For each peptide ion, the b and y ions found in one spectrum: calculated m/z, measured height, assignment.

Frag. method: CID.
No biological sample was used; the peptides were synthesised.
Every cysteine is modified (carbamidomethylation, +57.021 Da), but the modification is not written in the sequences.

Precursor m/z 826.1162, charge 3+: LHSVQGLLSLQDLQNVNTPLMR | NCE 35
251.150 2 b2
258.652 1 y4(2+)
306.159 4 y2
311.669 1 b6(2+)
338.182 1 b3
366.197 1 y6(2+)
368.211 1 b7(2+)
415.731 1 y7(2+)
419.243 2 y3
437.251 1 b4
468.269 1 b9(2+)
472.753 1 y8(2+)
516.296 92 y4
524.811 1 b10(2+)
536.782 5 y9(2+)
565.309 5 b5
588.840 2 b11(2+)
593.324 4 y10(2+)
617.344 26 y5
622.331 3 b6
646.354 14 b12(2+)
650.838 2 y11(2+)
702.896 7 b13(2+)
714.867 15 y12(2+)
731.387 68 y6
735.415 16 b7
766.925 13 b14(2+)
771.409 3 y13(2+)
814.925 66 y14(2+)
830.455 8 y7
848.499 22 b8
873.481 63 b16(2+)
930.502 32 b17(2+)
935.531 9 b9
944.498 36 y8
956.520 3 y17(2+)
981.026 100 b18(2+)
1020.549 5 y18(2+)
1029.553 1 b19(2+)
1048.615 8 b10
1070.083 1 y19(2+)
1072.557 20 y9
1086.095 12 b20(2+)
1113.599 4 y20(2+)
1151.615 24 b21(2+)
1176.674 7 b11
1185.641 4 y10
1291.700 5 b12
1300.668 6 y11
1404.785 6 b13
1428.726 2 y12
1532.843 2 b14
1541.810 1 y13
1628.842 1 y14
1646.886 1 b15
1741.927 1 y15
1745.954 1 b16

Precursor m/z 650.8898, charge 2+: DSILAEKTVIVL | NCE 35
203.066 1 b2
231.170 11 y2
316.150 2 b3
344.254 4 y3
379.208 1 b7(2+)
401.258 1 y7(2+)
429.234 3 b4
443.323 2 y4
479.266 3 b9(2+)
493.318 1 y9(2+)
500.271 3 b5
535.808 41 b10(2+)
544.370 1 y5
549.860 1 y10(2+)
585.342 100 b11(2+)
593.376 1 y11(2+)
629.314 9 b6
672.465 3 y6
757.409 2 b7
801.508 5 y7
858.457 3 b8
872.545 7 y8
957.525 18 b9
985.629 4 y9
1070.609 51 b10
1098.713 1 y10
1169.678 4 b11
1185.745 1 y11

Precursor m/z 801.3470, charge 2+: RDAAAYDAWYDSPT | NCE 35
272.135 1 b2
304.150 14 y3
343.172 2 b3
382.172 1 b7(2+)
414.210 7 b4
419.177 13 y4
485.247 15 b5
510.730 1 b9(2+)
582.241 39 y5
592.262 3 b10(2+)
648.310 33 b6
693.291 40 b12(2+)
741.818 15 b13(2+)
763.337 22 b7
768.320 27 y6
834.374 44 b8
839.357 9 y7
954.384 12 y8
1020.453 94 b9
1117.447 11 y9
1183.517 41 b10
1188.484 5 y10
1259.521 2 y11
1298.544 28 b11
1330.559 1 y12
1385.576 100 b12
1445.586 1 y13

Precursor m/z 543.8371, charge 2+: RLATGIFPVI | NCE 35
231.170 2 y2
250.153 1 b5(2+)
270.192 1 b2
328.223 73 y3
341.230 1 b3
380.229 2 b7(2+)
428.756 43 b8(2+)
442.277 1 b4
475.292 35 y4
478.290 32 b9(2+)
499.299 3 b5
588.376 1 y5
612.383 37 b6
645.397 1 y6
746.445 1 y7
759.451 100 b7
817.482 1 y8
856.504 1 b8
955.572 8 b9

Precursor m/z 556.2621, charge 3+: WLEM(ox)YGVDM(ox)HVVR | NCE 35
175.119 3 y1
187.132 1 y3(2+)
274.187 3 y2
300.171 11 b2
329.179 15 y5(2+)
373.256 4 y3
386.692 10 y6(2+)
429.213 5 b3
436.226 4 y7(2+)
464.737 22 y8(2+)
510.315 6 y4
546.269 38 y9(2+)
576.249 3 b4
619.786 26 y10(2+)
647.765 2 b10(2+)
657.350 3 y5
684.308 100 y11(2+)
697.299 3 b11(2+)
739.312 3 b5
740.850 33 y12(2+)
746.834 3 b12(2+)
772.377 6 y6
796.333 2 b6
871.445 2 y7
895.402 2 b7
928.467 1 y8
1010.429 3 b8
1091.530 2 y9

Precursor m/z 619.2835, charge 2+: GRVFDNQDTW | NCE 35
205.097 32 y1
214.130 2 b2
288.150 2 b5(2+)
306.145 17 y2
313.198 3 b3
345.172 1 b6(2+)
409.201 2 b7(2+)
421.172 6 y3
460.267 13 b4
517.239 70 b9(2+)
549.230 5 y4
575.294 19 b5
663.273 9 y5
689.337 7 b6
778.300 7 y6
817.395 19 b7
925.369 4 y7
932.422 26 b8
1024.437 3 y8
1033.470 100 b9

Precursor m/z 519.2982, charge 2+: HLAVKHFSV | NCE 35
205.118 4 y2
211.132 1 b4(2+)
245.126 1 y4(2+)
251.150 70 b2
275.179 1 b5(2+)
309.174 1 y5(2+)
322.187 9 b3
352.187 4 y3
358.708 1 y6(2+)
394.227 2 y7(2+)
417.243 65 b7(2+)
421.256 17 b4
450.769 19 y8(2+)
460.759 46 b8(2+)
489.246 22 y4
549.351 9 b5
617.341 12 y5
686.410 1 b6
716.409 16 y6
787.446 100 y7
833.478 4 b7
900.530 14 y8
920.510 1 b8